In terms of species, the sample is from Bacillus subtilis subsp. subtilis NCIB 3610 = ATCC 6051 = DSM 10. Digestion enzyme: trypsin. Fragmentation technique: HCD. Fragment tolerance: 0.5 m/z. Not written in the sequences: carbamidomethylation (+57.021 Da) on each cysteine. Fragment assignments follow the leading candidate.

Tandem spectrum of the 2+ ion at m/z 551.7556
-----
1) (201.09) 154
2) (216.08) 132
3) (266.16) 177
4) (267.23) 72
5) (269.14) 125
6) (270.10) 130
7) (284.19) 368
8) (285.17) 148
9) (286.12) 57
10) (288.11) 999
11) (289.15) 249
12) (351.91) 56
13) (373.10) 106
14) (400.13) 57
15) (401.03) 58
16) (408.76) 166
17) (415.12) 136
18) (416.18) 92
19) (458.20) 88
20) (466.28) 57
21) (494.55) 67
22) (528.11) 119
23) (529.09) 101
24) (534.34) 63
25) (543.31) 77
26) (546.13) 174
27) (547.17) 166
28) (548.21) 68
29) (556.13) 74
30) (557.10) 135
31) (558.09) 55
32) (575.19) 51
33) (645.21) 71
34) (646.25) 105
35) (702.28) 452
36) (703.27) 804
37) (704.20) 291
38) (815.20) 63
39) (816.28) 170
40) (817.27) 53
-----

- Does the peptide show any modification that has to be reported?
  Modifications to report: none.

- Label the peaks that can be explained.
  266.16	y2-H2O
270.10	b3-H2O
284.19	y2
288.11	b3
351.91	y6^2
373.10	a4
401.03	b4
415.12	y3
458.20	b5
528.11	y4-H2O
546.13	y4
557.10	b6
558.09	b6 13C
645.21	y5
702.28	y6
815.20	y7

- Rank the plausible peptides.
  DGDIGVMMHK
Reliability: 0.99

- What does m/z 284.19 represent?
  m/z 284.19 corresponds to y2, i.e. the last 2 residues (HK), charge 1+.